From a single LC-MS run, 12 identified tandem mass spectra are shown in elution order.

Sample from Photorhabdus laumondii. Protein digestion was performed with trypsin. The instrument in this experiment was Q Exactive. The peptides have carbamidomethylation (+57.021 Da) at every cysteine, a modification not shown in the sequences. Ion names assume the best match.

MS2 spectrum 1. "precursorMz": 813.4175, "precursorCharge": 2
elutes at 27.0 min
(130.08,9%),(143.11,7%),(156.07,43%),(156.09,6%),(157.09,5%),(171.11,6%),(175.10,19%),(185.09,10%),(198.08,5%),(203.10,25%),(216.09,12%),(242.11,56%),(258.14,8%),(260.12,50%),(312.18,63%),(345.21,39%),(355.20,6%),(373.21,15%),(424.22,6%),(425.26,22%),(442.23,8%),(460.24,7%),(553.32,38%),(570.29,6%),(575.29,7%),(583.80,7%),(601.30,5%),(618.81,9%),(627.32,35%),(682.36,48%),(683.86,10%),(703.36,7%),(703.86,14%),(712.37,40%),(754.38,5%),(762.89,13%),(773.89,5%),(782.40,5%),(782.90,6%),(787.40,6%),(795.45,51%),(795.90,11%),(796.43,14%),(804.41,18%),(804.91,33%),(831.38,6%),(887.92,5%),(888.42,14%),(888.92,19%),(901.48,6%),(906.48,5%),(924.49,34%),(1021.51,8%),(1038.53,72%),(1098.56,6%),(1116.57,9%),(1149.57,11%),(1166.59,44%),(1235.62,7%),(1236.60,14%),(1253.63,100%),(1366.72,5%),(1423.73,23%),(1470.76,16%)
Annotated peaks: 312.18: y2; 425.26: y3; 553.32: y4; 682.36: y5; 795.45: y6; 924.49: y7; 1038.53: y8; 1166.59: y9; 583.80: y9++; 1253.63: y10; 627.32: y10++; 1366.72: y11; 683.86: y11++; 1423.73: y12; 712.37: y12++; 762.89: y13++; 373.21: b4; 460.24: b5; 831.38: b8; 1470.76: b13; 906.48: y7-H2O; 1021.51: y8-NH3; 1149.57: y9-NH3; 575.29: y9-NH3++; 1235.62: y10-H2O; 1236.60: y10-NH3; 618.81: y10-NH3++; 703.36: y12-H2O++; 703.86: y12-NH3++; 754.38: y13-NH3++; 355.20: b4-H2O; 442.23: b5-H2O; 570.29: b6-H2O; 345.21: a4; 804.41: prec-H2O++; 804.91: prec-NH3++; 143.11: GL-CO internal; 171.11: GL internal; 198.08: SQ-H2O internal; 216.09: SQ internal; 258.14: GLS internal
Best candidate: TTGLSQNELEQIRH
Match probability: 99%
PTMs: none; Share of listed intensity explained: 72%; Bonds covered: 13 of 13; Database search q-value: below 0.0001

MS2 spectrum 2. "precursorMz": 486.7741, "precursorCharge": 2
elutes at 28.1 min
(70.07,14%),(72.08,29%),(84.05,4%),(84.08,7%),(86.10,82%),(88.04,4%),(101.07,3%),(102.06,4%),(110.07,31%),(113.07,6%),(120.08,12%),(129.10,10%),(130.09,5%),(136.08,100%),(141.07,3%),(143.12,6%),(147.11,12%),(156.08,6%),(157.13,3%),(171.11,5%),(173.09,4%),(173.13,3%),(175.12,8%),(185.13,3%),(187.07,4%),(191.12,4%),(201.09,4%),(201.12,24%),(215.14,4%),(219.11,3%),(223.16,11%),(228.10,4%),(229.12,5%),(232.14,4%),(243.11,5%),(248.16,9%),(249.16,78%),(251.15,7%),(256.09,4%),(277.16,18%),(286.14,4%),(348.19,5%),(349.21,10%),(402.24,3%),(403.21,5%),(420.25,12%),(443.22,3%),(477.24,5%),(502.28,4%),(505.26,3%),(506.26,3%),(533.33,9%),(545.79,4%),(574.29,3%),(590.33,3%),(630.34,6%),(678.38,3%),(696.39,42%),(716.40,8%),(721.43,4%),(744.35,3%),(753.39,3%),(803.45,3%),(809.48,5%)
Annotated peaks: 147.11: y1; 248.16: y2; 349.21: y3; 420.25: y4; 533.33: y5; 696.39: y6; 809.48: y7; 277.16: b2; 129.10: y1-H2O; 130.09: y1-NH3; 402.24: y4-H2O; 678.38: y6-H2O; 249.16: a2; 157.13: LA-CO internal; 173.09: AT internal; 185.13: LA internal; 348.19: YLA internal; 84.08: imm(K-NH3); 86.10: imm(L/I); 136.08: imm(Y)
Best candidate: YIYLATTK
Match probability: 99%
PTMs: none; Share of listed intensity explained: 60%; Bonds covered: 7 of 7; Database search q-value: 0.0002; Taxon: Photorhabdus laumondii

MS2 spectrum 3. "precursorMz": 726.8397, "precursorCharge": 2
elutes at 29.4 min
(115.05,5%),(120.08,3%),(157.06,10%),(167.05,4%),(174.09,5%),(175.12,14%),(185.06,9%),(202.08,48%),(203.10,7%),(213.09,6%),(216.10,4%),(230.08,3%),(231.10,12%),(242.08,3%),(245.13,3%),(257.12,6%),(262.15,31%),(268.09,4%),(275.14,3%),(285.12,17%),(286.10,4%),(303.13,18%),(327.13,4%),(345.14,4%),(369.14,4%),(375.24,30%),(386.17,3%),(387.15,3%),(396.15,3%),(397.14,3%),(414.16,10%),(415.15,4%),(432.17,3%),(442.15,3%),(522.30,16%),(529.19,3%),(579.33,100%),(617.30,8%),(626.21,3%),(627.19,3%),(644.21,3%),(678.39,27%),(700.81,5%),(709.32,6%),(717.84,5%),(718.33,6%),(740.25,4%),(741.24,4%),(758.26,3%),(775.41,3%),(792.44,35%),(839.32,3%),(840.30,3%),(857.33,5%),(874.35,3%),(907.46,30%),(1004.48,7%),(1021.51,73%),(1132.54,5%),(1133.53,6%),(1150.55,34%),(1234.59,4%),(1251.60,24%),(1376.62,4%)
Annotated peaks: 175.12: y1; 262.15: y2; 375.24: y3; 522.30: y4; 579.33: y5; 678.39: y6; 792.44: y7; 907.46: y8; 1021.51: y9; 1150.55: y10; 1251.60: y11; 202.08: b2; 303.13: b3; 432.17: b4; 874.35: b8; 245.13: y2-NH3; 775.41: y7-NH3; 1004.48: y9-NH3; 1132.54: y10-H2O; 1133.53: y10-NH3; 617.30: y11-H2O++; 185.06: b2-NH3; 285.12: b3-H2O; 286.10: b3-NH3; 414.16: b4-H2O; 415.15: b4-NH3; 529.19: b5-NH3; 644.21: b6-NH3; 758.26: b7-NH3; 857.33: b8-NH3; 174.09: a2; 275.14: a3; 717.84: prec-H2O++; 718.33: prec-NH3++; 203.10: TE-CO internal; 213.09: TE-H2O internal; 216.10: NT internal; 230.08: ND internal; 231.10: TE internal; 327.13: NTE-H2O internal; 345.14: NTE internal; 386.17: DNVG internal; 120.08: imm(F)
Best candidate: SNTENDNVGFLSR
Match probability: 99%
PTMs: none; Share of listed intensity explained: 88%; Bonds covered: 11 of 12; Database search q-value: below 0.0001; Taxon: Photorhabdus laumondii

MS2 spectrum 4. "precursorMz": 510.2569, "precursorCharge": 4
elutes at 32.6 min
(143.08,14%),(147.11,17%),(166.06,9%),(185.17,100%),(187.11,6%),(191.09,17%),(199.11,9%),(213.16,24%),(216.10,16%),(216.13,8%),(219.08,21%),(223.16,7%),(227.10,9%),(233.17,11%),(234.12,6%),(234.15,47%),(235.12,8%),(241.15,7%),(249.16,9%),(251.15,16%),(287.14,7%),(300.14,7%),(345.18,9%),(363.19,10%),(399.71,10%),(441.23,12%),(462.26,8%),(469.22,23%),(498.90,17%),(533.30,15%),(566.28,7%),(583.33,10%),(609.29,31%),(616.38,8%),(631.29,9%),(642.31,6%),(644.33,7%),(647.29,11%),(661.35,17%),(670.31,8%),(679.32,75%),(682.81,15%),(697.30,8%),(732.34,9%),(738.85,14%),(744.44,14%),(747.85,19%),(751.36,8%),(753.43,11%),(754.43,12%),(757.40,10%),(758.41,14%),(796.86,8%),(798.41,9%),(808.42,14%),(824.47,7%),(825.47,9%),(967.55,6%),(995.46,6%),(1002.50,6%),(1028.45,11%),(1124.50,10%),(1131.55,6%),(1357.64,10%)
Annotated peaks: 147.11: y1; 234.15: y2; 363.19: y3; 462.26: y4; 533.30: y5; 661.35: y6; 798.41: y7; 399.71: y7++; 1002.50: y9; 1131.55: y10; 566.28: y10++; 1357.64: y12; 679.32: y12++; 747.85: y13++; 498.90: y13+++; 609.29: y16+++; 642.31: y17+++; 213.16: b2; 216.13: y2-H2O; 345.18: y3-H2O; 644.33: y6-NH3; 670.31: y12-H2O++; 738.85: y13-H2O++; 185.17: a2; 187.11: VS internal; 191.09: SM-CO internal; 199.11: PE-CO internal; 219.08: SM internal; 223.16: IH-CO internal; 227.10: PE internal; 235.12: HP internal; 251.15: IH internal; 469.22: SMIH internal; 697.30: PEEGFH internal
Best candidate: LVSMIHPEEGFHQAVESK
Match probability: 99%
PTMs: none; Share of listed intensity explained: 67%; Bonds covered: 13 of 17; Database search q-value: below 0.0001; Taxon: Photorhabdus laumondii
Likely interfering peptide: SQAICAAAGIAEHVK/3 at m/z 509.27, with 216.10: b2; 287.14: b3; 631.29: b6; 753.43: y7; 824.47: y8

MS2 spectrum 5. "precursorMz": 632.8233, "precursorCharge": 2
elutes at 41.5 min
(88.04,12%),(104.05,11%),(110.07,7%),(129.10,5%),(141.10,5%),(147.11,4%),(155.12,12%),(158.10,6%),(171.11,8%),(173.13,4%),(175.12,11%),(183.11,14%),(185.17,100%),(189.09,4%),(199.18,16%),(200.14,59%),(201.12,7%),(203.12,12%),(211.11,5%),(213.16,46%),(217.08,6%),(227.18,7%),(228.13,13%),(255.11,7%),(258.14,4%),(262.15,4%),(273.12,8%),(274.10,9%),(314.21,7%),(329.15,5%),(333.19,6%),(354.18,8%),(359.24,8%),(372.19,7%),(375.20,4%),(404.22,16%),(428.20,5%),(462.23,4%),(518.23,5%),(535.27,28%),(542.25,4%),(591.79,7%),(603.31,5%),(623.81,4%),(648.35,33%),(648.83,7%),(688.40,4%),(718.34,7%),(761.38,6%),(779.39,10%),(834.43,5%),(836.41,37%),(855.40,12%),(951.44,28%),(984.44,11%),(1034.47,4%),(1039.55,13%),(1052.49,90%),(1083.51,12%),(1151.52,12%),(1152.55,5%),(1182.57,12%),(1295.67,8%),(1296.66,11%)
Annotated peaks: 175.12: y1; 262.15: y2; 333.19: y3; 404.22: y4; 535.27: y5; 648.35: y6; 779.39: y7; 836.41: y8; 951.44: y9; 1052.49: y10; 213.16: b2; 314.21: b3; 761.38: y7-H2O; 1034.47: y10-H2O; 185.17: a2; 623.81: prec-H2O++; 173.13: VT-CO internal; 183.11: VT-H2O internal; 189.09: TD-CO internal; 201.12: VT internal; 217.08: TD internal; 274.10: TDG internal; 88.04: imm(D); 104.05: imm(M)
Best candidate: LVTDGMLMAASR
Match probability: 99%
PTMs: none; Share of listed intensity explained: 58%; Bonds covered: 10 of 11; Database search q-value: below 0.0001; Taxon: Photorhabdus laumondii
Likely interfering peptide: NLGNTVIVVEHDEDAIR/3 at m/z 631.99, with 228.13: b2; 359.24: y3; 603.31: y5; 718.34: y6; 855.40: y7; 984.44: y8; 1083.51: y9; 1182.57: y10; 1295.67: y11

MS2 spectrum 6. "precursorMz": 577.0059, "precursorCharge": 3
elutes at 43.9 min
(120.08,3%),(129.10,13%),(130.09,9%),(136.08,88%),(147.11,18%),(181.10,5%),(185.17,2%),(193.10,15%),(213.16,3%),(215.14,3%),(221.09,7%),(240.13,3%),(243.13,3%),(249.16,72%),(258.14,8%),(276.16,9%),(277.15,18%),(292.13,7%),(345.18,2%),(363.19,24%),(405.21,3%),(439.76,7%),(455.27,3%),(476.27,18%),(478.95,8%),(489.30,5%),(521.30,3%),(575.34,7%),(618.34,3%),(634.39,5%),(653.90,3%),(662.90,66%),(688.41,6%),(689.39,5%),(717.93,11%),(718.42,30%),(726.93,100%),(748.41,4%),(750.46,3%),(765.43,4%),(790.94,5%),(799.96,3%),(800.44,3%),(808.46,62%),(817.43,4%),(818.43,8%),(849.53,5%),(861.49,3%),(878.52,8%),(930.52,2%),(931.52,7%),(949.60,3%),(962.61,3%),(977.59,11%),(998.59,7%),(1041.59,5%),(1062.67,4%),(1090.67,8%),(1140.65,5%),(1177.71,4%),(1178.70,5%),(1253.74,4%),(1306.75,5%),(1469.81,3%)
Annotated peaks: 147.11: y1; 276.16: y2; 363.19: y3; 476.27: y4; 998.59: y10; 634.39: y12++; 662.90: y13++; 726.93: y14++; 808.46: y15++; 277.15: b2; 405.21: b3; 1041.59: b10; 521.30: b10++; 1253.74: b12; 129.10: y1-H2O; 130.09: y1-NH3; 258.14: y2-H2O; 345.18: y3-H2O; 653.90: y13-H2O++; 717.93: y14-H2O++; 799.96: y15-NH3++; 718.42: b14-H2O++; 249.16: a2; 185.17: VL-CO internal; 213.16: VL internal; 292.13: YQ internal; 455.27: QGLR internal; 136.08: imm(Y)
Best candidate: IYQGLRPGGVLVLSEK
Match probability: 99%
PTMs: none; Share of listed intensity explained: 76%; Bonds covered: 10 of 15; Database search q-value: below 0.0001; Taxon: Photorhabdus laumondii

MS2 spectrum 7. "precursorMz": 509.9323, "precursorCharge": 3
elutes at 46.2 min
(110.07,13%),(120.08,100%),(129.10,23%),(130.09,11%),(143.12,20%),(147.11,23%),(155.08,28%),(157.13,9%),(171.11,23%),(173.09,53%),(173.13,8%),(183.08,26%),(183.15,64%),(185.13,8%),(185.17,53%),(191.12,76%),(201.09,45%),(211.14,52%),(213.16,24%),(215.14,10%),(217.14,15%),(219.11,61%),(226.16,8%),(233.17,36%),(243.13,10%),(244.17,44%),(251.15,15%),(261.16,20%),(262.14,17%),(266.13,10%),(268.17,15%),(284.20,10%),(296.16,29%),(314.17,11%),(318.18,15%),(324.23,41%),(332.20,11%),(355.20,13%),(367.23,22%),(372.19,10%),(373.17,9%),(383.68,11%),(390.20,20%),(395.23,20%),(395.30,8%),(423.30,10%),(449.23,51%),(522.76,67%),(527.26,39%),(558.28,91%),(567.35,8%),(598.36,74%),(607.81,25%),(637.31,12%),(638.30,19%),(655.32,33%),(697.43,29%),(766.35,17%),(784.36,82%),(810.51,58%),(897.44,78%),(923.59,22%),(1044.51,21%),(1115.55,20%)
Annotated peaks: 147.11: y1; 262.14: y2; 390.20: y3; 527.26: y4; 655.32: y5; 784.36: y6; 897.44: y7; 449.23: y7++; 1044.51: y8; 522.76: y8++; 1115.55: y9; 558.28: y9++; 607.81: y10++; 201.09: b2; 314.17: b3; 129.10: y1-H2O; 130.09: y1-NH3; 372.19: y3-H2O; 373.17: y3-NH3; 637.31: y5-H2O; 638.30: y5-NH3; 766.35: y6-H2O; 383.68: y6-H2O++; 183.08: b2-H2O; 296.16: b3-H2O; 395.23: b4-H2O; 173.09: a2; 143.12: VA-CO internal; 157.13: AL-CO internal; 171.11: VA internal; 185.13: AL internal; 185.17: LV-CO internal; 191.12: AF-CO internal; 213.16: LV internal; 215.14: LE-CO internal; 219.11: AF internal; 233.17: FL-CO internal; 243.13: LE internal; 261.16: FL internal; 266.13: QH internal; 284.20: ALV internal; 318.18: VAF internal; 332.20: AFL internal; 110.07: imm(H); 120.08: imm(F)
Best candidate: EALVAFLEQHQDK
Match probability: 99%
PTMs: none; Share of listed intensity explained: 72%; Bonds covered: 11 of 12; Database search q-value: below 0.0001; Taxon: Photorhabdus laumondii

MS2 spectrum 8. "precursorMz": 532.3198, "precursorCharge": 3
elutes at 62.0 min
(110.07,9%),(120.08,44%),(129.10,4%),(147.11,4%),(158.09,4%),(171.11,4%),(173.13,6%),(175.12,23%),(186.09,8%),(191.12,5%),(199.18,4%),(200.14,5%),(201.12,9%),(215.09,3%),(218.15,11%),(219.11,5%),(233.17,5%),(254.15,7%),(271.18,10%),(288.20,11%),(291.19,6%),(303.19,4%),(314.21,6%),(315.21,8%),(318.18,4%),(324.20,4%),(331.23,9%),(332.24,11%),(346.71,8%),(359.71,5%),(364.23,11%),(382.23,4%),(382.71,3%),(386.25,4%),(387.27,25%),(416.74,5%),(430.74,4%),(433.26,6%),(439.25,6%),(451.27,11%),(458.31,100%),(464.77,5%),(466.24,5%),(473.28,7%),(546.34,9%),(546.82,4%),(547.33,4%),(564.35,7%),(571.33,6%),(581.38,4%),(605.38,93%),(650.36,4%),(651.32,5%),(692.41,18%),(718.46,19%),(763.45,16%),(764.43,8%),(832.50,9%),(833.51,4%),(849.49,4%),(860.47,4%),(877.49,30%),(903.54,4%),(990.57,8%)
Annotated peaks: 175.12: y1; 288.20: y2; 387.27: y3; 458.31: y4; 605.38: y5; 303.19: y5++; 718.46: y6; 832.50: y7; 903.54: y8; 364.23: b3; 451.27: b4; 564.35: b5; 692.41: b6; 346.71: b6++; 763.45: b7; 382.23: b7++; 877.49: b8; 439.25: b8++; 990.57: b9; 158.09: y1-NH3; 271.18: y2-NH3; 433.26: b4-H2O; 546.34: b5-H2O; 430.74: b8-NH3++; 199.18: a2; 849.49: a8; 171.11: AV internal; 173.13: SL-CO internal; 186.09: AN internal; 191.12: FA-CO internal; 201.12: SL internal; 219.11: FA internal; 318.18: FAV internal; 466.24: HSLQ internal; 110.07: imm(H); 120.08: imm(F); 833.51: y7 isotope
Best candidate: IIHSLQANLFAVLR
Match probability: 99%
PTMs: none; Share of listed intensity explained: 79%; Bonds covered: 11 of 13; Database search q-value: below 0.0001; Taxon: Photorhabdus laumondii

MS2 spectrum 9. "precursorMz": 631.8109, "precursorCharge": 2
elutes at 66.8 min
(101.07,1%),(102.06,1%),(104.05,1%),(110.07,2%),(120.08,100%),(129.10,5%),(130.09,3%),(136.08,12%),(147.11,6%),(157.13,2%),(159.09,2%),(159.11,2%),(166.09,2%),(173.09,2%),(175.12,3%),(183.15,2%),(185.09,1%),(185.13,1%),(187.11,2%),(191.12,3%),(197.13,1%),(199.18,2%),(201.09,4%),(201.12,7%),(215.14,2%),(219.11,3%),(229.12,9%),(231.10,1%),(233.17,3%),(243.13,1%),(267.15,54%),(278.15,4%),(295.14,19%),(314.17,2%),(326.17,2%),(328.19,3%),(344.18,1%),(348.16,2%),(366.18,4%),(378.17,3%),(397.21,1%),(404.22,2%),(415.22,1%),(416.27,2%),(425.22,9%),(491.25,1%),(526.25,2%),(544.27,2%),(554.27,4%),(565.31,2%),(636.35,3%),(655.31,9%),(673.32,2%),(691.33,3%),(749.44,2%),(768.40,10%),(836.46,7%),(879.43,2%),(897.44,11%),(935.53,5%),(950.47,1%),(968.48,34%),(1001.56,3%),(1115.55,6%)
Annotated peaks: 147.11: y1; 278.15: y2; 425.22: y3; 554.27: y4; 655.31: y5; 768.40: y6; 897.44: y7; 968.48: y8; 1115.55: y9; 295.14: b2; 366.18: b3; 129.10: y1-H2O; 130.09: y1-NH3; 879.43: y7-H2O; 950.47: y8-H2O; 267.15: a2; 173.09: AE-CO internal; 191.12: FA-CO internal; 197.13: LT-H2O internal; 201.09: AE internal; 215.14: LT internal; 219.11: FA internal; 231.10: TE internal; 243.13: EL internal; 314.17: AEL internal; 326.17: ELT-H2O internal; 344.18: ELT internal; 348.16: FAE internal; 378.17: TEF internal; 415.22: AELT internal; 491.25: LTEF internal; 102.06: imm(E); 104.05: imm(M); 120.08: imm(F)
Best candidate: FFAELTEFMK
Match probability: 99%
PTMs: none; Share of listed intensity explained: 77%; Bonds covered: 9 of 9; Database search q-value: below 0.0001; Taxon: Photorhabdus laumondii

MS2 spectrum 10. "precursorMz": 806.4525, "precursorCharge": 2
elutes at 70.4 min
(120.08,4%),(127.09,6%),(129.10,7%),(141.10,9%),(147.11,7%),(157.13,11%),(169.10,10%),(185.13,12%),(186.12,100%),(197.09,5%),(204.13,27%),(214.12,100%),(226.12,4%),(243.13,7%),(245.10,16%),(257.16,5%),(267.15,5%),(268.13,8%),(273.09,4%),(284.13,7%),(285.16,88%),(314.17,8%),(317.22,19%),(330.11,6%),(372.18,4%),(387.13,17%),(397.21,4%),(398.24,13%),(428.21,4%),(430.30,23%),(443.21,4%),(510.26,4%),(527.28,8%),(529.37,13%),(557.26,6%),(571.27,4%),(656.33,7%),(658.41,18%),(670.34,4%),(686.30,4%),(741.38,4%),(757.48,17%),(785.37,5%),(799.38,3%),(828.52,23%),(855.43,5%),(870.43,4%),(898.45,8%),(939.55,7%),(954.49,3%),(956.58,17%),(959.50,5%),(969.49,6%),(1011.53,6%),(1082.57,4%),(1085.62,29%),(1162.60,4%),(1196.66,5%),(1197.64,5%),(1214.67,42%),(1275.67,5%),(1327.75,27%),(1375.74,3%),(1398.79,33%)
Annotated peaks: 147.11: y1; 204.13: y2; 317.22: y3; 430.30: y4; 529.37: y5; 658.41: y6; 757.48: y7; 828.52: y8; 956.58: y9; 1085.62: y10; 1214.67: y11; 1327.75: y12; 1398.79: y13; 214.12: b2; 285.16: b3; 398.24: b4; 527.28: b5; 656.33: b6; 855.43: b8; 954.49: b9; 129.10: y1-H2O; 939.55: y9-NH3; 1196.66: y11-H2O; 1197.64: y11-NH3; 197.09: b2-NH3; 267.15: b3-H2O; 268.13: b3-NH3; 510.26: b5-NH3; 186.12: a2; 257.16: a3; 157.13: AL-CO internal; 185.13: AL internal; 243.13: LE internal; 314.17: ALE internal; 372.18: LEE internal; 428.21: EQAV internal; 443.21: ALEE internal
Best candidate: NVALEEQAVEVLLGK
Match probability: 99%
PTMs: none; Share of listed intensity explained: 82%; Bonds covered: 13 of 14; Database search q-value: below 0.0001; Taxon: Photorhabdus laumondii

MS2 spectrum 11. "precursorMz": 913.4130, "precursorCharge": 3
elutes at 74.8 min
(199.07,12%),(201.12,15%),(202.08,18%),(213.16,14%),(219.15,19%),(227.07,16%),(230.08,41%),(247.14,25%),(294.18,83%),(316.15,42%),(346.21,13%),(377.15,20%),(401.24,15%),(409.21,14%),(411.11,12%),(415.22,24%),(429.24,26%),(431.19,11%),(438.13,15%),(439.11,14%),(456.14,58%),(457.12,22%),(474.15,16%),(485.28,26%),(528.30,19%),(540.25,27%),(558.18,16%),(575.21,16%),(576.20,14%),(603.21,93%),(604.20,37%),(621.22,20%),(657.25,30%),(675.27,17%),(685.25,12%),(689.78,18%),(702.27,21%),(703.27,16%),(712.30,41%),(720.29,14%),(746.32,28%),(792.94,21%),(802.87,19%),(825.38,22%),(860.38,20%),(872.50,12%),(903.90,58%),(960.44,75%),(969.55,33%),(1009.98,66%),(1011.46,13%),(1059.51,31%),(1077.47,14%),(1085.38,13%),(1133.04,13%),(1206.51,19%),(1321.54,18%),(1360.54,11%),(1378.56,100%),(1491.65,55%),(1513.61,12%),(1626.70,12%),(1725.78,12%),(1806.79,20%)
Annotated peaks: 294.18: y2; 409.21: y3; 540.25: y4; 712.30: y6; 825.38: y7; 1077.47: y9; 1206.51: y10; 1321.54: y11; 1378.56: y12; 689.78: y12++; 1491.65: y13; 746.32: y13++; 802.87: y14++; 860.38: y15++; 1806.79: y16; 903.90: y16++; 960.44: y17++; 1009.98: y18++; 1059.51: y19++; 1133.04: y20++; 474.15: b4; 621.22: b5; 720.29: b6; 1360.54: y12-H2O; 227.07: b2-H2O; 456.14: b4-H2O; 457.12: b4-NH3; 603.21: b5-H2O; 702.27: b6-H2O; 703.27: b6-NH3; 201.12: LS internal; 202.08: DN-CO internal; 213.16: VL internal; 219.15: FV-CO internal; 230.08: DN internal; 247.14: FV internal; 316.15: LSD internal; 346.21: FVV internal; 377.15: DNF internal; 415.22: VLSD internal; 429.24: LSDI internal; 604.20: b5-H2O isotope
Best candidate: EDDNFVVLSDILGDEDHLGDMDFK
Match probability: 99%
PTMs: none; Share of listed intensity explained: 79%; Bonds covered: 17 of 23; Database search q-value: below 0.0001; Taxon: Photorhabdus laumondii

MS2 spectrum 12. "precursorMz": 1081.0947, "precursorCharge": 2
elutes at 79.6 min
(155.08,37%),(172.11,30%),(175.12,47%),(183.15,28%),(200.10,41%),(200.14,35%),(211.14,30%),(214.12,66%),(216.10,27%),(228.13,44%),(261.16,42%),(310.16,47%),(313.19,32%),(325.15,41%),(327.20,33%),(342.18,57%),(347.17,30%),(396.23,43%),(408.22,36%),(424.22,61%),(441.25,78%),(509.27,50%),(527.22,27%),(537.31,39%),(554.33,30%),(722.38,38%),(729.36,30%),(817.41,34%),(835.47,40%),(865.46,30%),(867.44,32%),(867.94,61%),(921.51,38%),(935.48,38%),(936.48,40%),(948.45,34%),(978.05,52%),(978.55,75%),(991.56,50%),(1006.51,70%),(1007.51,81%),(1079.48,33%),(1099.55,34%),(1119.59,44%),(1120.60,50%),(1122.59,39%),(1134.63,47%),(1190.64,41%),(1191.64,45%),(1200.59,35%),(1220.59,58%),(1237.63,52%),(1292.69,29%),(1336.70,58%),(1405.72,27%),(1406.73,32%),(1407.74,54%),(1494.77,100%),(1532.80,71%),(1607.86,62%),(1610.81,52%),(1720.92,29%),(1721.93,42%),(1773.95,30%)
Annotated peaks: 408.22: y3; 509.27: y4; 722.38: y6; 835.47: y7; 991.56: y9; 1122.59: y10; 1237.63: y11; 1336.70: y12; 1407.74: y13; 1494.77: y14; 1607.86: y15; 1720.92: y16; 228.13: b2; 342.18: b3; 441.25: b4; 554.33: b5; 1220.59: y11-NH3; 325.15: b3-NH3; 424.22: b4-NH3; 537.31: b5-NH3; 200.14: a2; 313.19: VNV internal; 327.20: NVL internal; 1721.93: y16 isotope
Best candidate: QVNVLLSAVDMGVLNVTNFK
Match probability: 98%
PTMs: none; Share of listed intensity explained: 41%; Bonds covered: 14 of 19; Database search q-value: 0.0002; Taxon: Photorhabdus laumondii